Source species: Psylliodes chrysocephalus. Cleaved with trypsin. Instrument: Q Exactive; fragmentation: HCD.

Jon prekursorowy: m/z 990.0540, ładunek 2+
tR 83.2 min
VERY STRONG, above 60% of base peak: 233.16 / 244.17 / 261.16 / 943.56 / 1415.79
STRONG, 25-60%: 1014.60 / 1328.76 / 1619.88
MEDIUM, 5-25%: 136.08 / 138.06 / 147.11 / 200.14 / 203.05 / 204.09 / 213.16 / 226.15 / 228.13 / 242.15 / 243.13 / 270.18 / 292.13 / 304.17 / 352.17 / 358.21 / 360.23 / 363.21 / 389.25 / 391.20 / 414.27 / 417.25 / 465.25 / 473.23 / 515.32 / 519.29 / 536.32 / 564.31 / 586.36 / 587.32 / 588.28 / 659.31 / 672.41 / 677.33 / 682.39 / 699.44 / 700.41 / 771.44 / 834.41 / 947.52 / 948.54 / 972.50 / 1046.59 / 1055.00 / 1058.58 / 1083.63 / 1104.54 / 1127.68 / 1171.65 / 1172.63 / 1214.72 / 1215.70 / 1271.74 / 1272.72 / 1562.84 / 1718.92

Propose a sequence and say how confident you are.
FLVGFSGGSLAPFLATGLPK [99%]

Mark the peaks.
147.11: y1, 213.16: internal-LV, 226.15: y2-H2O, 233.16: a2, 244.17: y2, 261.16: b2, 270.18: internal-LVG, 292.13: internal-GFS, 304.17: internal-VGF, 358.21: internal-PFL, 360.23: b3, 389.25: a4, 391.20: internal-VGFS, 414.27: y4, 417.25: b4, 515.32: y5, 536.32: a5, 564.31: b5, 586.36: y6, 587.32: internal-PFLATG, 699.44: y7, 834.41: b9-H2O, 943.56: y9, 1014.60: y10, 1127.68: y11, 1214.72: y12, 1271.74: y13, 1328.76: y14, 1415.79: y15, 1562.84: y16, 1619.88: y17